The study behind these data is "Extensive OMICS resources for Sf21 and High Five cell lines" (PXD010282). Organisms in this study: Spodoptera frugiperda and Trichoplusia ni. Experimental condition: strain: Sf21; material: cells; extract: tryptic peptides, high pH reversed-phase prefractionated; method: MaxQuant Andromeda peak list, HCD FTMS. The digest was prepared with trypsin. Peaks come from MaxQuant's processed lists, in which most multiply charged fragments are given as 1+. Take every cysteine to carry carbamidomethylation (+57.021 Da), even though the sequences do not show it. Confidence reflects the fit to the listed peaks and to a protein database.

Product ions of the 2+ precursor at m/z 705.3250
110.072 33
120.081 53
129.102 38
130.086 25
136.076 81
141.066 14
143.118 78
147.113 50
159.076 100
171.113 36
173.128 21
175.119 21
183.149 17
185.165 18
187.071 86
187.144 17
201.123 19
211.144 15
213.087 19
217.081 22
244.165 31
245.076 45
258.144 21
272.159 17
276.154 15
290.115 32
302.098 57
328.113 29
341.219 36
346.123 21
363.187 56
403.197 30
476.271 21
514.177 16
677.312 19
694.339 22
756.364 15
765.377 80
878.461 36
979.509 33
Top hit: DADETIAW(diox)ISEK
Match probability: 90%
Mods: dioxidation on W8
Calculated mass: 1408.6358 Da
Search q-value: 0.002
Order not shown by the fragments: D1-A2
Fragment annotation:
110.072 33 ?
120.081 53 ?
129.102 38 y1-H2O
130.086 25 y1-NH3
136.076 81 ?
141.066 14 ?
143.118 78 ?
147.113 50 y1
159.076 100 a2
171.113 36 ?
173.128 21 internal-IS-CO
175.119 21 ?
183.149 17 ?
185.165 18 ?
187.071 86 b2
187.144 17 ?
201.123 19 internal-IS
211.144 15 ?
213.087 19 ?
217.081 22 internal-SE
244.165 31 ?
245.076 45 internal-DE
258.144 21 y2-H2O
272.159 17 ?
276.154 15 y2
290.115 32 internal-AW(diox)
302.098 57 b3
328.113 29 internal-DET-H2O
341.219 36 ?
346.123 21 internal-DET
363.187 56 y3
403.197 30 internal-IAW(diox)
476.271 21 y4
514.177 16 b5-H2O
677.312 19 y5-NH3
694.339 22 y5
756.364 15 ?
765.377 80 y6
878.461 36 y7
979.509 33 y8